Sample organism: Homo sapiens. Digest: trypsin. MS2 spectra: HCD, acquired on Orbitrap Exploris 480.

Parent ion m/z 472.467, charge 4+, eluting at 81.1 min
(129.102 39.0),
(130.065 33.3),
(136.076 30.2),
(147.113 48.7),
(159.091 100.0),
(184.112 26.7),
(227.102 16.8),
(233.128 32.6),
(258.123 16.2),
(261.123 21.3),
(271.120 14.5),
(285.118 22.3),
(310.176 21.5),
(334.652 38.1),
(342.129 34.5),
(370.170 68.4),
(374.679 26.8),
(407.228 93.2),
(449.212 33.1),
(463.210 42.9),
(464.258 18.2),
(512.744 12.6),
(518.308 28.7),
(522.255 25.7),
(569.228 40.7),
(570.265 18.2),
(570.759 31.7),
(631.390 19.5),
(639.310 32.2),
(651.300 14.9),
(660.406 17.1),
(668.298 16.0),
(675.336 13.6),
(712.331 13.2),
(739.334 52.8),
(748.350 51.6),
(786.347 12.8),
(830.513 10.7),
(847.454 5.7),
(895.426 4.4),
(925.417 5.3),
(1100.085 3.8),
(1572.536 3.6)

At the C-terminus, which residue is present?
Lysine, symbol K.

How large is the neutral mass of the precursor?
1885.839 Da; that is (m/z − 1.00728) times 4.

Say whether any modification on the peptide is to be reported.
Yes, as follows: oxidation on M2.

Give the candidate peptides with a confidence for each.
HM[+15.9949]FHVAWVDPEDPYK (confidence 0.99)

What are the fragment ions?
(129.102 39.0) y1-H2O,
(130.065 33.3) unassigned,
(136.076 30.2) immonium Y,
(147.113 48.7) y1,
(159.091 100.0) immonium W,
(184.112 26.7) unassigned,
(227.102 16.8) internal PE,
(233.128 32.6) internal PY-CO,
(258.123 16.2) internal AW,
(261.123 21.3) internal PY,
(271.120 14.5) unassigned,
(285.118 22.3) b4^2,
(310.176 21.5) y2,
(334.652 38.1) b5^2,
(342.129 34.5) internal DPE,
(370.170 68.4) b6^2,
(374.679 26.8) y6^2,
(407.228 93.2) y3,
(449.212 33.1) unassigned,
(463.210 42.9) b7^2,
(464.258 18.2) unassigned,
(512.744 12.6) b8^2,
(518.308 28.7) unassigned,
(522.255 25.7) y4,
(569.228 40.7) b4,
(570.265 18.2) unassigned,
(570.759 31.7) unassigned,
(631.390 19.5) unassigned,
(639.310 32.2) unassigned,
(651.300 14.9) y5,
(660.406 17.1) unassigned,
(668.298 16.0) b5,
(675.336 13.6) b6-CH4SO,
(712.331 13.2) unassigned,
(739.334 52.8) b6,
(748.350 51.6) y6,
(786.347 12.8) unassigned,
(830.513 10.7) unassigned,
(847.454 5.7) unassigned,
(895.426 4.4) unassigned,
(925.417 5.3) b7,
(1100.085 3.8) unassigned,
(1572.536 3.6) unassigned

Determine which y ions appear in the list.
y1, y2, y3, y4, y5 and y6.

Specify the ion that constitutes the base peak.
The peak at m/z 159.091 belongs to immonium W, i.e. the immonium ion of tryptophan.